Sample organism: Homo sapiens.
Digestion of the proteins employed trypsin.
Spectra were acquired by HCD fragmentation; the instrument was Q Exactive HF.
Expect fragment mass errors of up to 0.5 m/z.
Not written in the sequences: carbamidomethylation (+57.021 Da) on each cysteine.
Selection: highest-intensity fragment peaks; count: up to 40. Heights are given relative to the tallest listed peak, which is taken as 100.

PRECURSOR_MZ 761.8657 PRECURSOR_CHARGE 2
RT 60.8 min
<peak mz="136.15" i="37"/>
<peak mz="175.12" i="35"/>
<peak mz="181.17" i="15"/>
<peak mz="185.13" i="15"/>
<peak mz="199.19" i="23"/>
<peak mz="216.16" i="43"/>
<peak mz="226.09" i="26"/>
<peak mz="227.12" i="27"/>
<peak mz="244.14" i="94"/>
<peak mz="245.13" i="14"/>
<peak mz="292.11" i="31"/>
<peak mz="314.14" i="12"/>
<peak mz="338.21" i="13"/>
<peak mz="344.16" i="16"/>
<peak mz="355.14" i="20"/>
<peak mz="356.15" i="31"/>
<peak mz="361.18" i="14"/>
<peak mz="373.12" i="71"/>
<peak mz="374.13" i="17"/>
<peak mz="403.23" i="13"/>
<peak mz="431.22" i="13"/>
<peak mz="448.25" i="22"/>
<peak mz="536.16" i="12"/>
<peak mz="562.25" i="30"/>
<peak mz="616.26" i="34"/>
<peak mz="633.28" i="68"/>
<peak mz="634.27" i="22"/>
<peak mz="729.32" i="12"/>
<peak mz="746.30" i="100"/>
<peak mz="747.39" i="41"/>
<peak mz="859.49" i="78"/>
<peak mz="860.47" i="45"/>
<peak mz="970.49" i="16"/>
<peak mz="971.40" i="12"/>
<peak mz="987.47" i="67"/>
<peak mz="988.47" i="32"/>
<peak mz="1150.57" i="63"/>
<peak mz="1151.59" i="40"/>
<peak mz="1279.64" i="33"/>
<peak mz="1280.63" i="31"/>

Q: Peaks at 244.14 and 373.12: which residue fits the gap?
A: Gap of 128.98 observed, consistent with residue mass 129.04 for glutamate (E).

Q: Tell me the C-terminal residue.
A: R (arginine).

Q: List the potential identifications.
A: NEEYQILANSWR (confident)

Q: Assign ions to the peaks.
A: imm Y at 136.15, y1 at 175.12, a2 at 216.16, b2-H2O at 226.09, b2-NH3 at 227.12, b2 at 244.14, y2-NH3 at 344.16, b3-H2O at 355.14, b3-NH3 at 356.15, y2 at 361.18, b3 at 373.12, b3+i at 374.13, y3-NH3 at 431.22, y3 at 448.25, b4 at 536.16, y4 at 562.25, y5-NH3 at 616.26, y5 at 633.28, y5+i at 634.27, y6-NH3 at 729.32, y6 at 746.30, y6+i at 747.39, y7 at 859.49, y7+i at 860.47, y8-NH3 at 970.49, y8-NH3+i at 971.40, y8 at 987.47, y8+i at 988.47, y9 at 1150.57, y9+i at 1151.59, y10 at 1279.64, y10+i at 1280.63

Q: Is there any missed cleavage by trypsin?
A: Count: 0.

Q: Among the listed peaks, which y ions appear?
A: y1, y2, y3, y4, y5, y6, y7, y8, y9 and y10.

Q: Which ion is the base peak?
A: m/z: 746.30 | Ion: y6 | Description: the last 6 residues (LANSWR), charge 1+